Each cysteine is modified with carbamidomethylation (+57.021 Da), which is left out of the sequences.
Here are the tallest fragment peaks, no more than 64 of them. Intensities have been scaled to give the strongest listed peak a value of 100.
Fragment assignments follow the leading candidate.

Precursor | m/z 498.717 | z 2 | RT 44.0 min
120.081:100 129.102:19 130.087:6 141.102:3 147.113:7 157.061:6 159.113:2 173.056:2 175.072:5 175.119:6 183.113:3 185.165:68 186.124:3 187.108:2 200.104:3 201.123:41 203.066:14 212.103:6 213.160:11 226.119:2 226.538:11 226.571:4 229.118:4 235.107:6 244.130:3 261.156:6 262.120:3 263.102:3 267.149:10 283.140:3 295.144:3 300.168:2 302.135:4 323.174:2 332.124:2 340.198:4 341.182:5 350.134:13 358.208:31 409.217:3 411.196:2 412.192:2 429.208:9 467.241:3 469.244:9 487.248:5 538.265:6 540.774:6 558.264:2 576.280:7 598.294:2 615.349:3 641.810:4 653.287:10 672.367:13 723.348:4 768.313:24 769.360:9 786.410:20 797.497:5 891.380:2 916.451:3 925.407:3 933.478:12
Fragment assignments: 175.119 y1 +R; 409.217 y3 +FS; 538.265 y4 +E; 653.287 y5 +D; 768.313 y6 +D; 229.118 b2 +DL; 201.123 a2; 120.081 immonium F
Top hit: DLDDEFSR
P(correct): 99%
PTMs: none; Molecular formula: C41H61N11O18; Calculated mass: 995.4196 Da; Observed mass: 995.419 Da; Residues the ladder does not order: D1-L2, F6-S7
Looks chimeric with: LVSDFFNGKEPNK (3+, m/z 498.92): 147.113 y1; 213.160 b2; 261.156 y2; 358.208 y3; 487.248 y4; 615.349 y5; 672.367 y6; 786.410 y7; 933.478 y8

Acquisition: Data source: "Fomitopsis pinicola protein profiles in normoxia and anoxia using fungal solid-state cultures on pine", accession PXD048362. Sample origin: Fomitopsis pinicola. The proteins underwent trypsin digestion. The measurements were made on Orbitrap Exploris 480.